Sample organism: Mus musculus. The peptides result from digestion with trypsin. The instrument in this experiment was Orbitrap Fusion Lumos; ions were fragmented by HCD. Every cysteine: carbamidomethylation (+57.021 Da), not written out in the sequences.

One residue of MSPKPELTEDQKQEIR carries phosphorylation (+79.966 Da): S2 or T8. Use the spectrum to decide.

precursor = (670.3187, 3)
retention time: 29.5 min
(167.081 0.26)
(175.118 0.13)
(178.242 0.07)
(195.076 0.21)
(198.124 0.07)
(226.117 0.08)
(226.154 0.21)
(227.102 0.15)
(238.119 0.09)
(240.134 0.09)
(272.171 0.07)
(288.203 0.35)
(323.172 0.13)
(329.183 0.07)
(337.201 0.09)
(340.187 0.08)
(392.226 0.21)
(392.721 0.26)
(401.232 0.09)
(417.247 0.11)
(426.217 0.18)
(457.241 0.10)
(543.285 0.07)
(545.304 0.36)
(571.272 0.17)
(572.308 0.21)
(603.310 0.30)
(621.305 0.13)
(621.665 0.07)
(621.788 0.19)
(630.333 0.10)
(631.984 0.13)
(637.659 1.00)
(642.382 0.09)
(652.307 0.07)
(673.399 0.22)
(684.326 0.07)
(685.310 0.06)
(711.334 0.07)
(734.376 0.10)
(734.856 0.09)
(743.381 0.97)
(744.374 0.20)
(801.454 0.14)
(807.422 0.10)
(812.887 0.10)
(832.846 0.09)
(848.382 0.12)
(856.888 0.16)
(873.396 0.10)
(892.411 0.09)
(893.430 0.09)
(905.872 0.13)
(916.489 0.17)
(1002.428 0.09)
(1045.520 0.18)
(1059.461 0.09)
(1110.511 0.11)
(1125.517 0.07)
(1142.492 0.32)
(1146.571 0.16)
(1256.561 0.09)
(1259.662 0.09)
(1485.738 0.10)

S2 is the site: MS(+79.97)PKPELTEDQKQEIR. Placement on S2 fits y12++ at 743.381, y9 at 1146.571 and y12 at 1485.738; placement on T8 does not.

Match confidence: 99%
Fragment annotation:
- y1, 175.118
- internal PK, 226.154
- internal PE, 227.102
- y2, 288.203
- y5++, 337.201
- internal PEL, 340.187
- y6-H2O++, 392.226
- y6-NH3++, 392.721
- y6++, 401.232
- y3, 417.247
- b4-H3PO4, 426.217
- y4, 545.304
- y10++, 630.333
- precursor-H3PO4+++, 637.659
- b6-H3PO4, 652.307
- y5, 673.399
- y12-H2O++, 734.376
- y12-NH3++, 734.856
- y12++, 743.381
- y6, 801.454
- y13++, 807.422
- y7, 916.489
- y8, 1045.520
- b10-H3PO4, 1110.511
- y9, 1146.571
- y10, 1259.662
- y12, 1485.738